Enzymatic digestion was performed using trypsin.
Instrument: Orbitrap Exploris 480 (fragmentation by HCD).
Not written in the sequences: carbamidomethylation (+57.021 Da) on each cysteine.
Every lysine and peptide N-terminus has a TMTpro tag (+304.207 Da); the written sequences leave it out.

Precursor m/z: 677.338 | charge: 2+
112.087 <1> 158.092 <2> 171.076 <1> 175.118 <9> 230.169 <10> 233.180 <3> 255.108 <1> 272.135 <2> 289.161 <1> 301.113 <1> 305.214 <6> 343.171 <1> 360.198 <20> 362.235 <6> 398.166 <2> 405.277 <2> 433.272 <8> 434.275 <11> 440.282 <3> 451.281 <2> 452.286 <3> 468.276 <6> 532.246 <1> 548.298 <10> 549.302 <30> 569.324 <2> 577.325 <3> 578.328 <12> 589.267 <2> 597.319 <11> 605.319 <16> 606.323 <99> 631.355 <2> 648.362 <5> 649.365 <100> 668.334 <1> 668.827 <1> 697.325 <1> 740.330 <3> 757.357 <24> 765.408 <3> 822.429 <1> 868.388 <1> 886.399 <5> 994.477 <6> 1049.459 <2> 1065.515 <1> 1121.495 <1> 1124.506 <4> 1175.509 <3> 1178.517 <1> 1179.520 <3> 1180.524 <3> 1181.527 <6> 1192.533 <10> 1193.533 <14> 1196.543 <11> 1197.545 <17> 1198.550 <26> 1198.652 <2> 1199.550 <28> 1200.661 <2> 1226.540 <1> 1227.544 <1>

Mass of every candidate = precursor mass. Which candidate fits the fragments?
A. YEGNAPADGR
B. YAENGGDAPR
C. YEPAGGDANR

YEPAGGDANR, option C.

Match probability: 99%
Marked peaks:
757.357	y_8
360.198	y_3
597.319	b_2
175.118	y_1
468.276	b_1
305.214	tag ion
994.477	b_7
886.399	y_9
740.330	y_8-17
765.408	b_4
440.282	a_1
272.135	y_2-17
569.324	a_2
158.092	y_1-17
589.267	y_6
112.087	imm. R-17
668.334	prec-18^2
343.171	y_3-17
868.388	y_9-18
289.161	y_2
822.429	b_5
1065.515	b_8
668.827	prec-17^2
532.246	y_5